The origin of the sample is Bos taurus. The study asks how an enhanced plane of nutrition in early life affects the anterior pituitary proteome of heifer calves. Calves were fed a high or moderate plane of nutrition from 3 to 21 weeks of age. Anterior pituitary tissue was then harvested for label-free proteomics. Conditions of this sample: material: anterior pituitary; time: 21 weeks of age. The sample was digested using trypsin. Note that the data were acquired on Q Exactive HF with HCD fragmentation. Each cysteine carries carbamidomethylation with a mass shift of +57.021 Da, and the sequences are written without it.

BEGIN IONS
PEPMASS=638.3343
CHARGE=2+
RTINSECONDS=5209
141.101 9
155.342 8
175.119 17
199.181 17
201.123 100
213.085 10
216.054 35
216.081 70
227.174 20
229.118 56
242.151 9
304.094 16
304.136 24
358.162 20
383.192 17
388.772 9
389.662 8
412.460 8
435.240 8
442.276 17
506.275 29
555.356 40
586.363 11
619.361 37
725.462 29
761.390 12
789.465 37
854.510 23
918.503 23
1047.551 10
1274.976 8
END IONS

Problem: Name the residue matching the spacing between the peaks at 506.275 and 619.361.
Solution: The observed gap, 113.086, agrees with the residue mass of leucine or isoleucine (L/I), 113.084.

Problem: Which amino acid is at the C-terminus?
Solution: It is arginine (R).

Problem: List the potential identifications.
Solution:
1. DLEEGILALM(+15.99)R (99%)

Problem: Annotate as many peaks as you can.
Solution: {"a_2+": 201.123, "b_2+": 229.118, "y_5+": 619.361, "y_7+": 789.465, "y_4+": 506.275, "y_8+": 918.503, "y_8-CH4SO+": 854.510, "int IL": 227.174, "b_3+": 358.162, "int IL-CO": 199.181, "y_4-CH4SO+": 442.276, "y_1+": 175.119, "y_9+": 1047.551, "y_3+": 435.240}

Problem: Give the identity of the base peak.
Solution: For m/z 201.123, the assignment is a_2+: the first 2 residues (DL), charge 1+, minus CO.

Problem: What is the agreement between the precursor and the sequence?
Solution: From the calculated m/z, 638.3343, an error of 0.0 ppm follows.

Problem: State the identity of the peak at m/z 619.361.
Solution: m/z 619.361: y_5+, the last 5 residues (LALMR), charge 1+.

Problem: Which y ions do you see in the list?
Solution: y1, y3, y4, y5, y7, y8 and y9.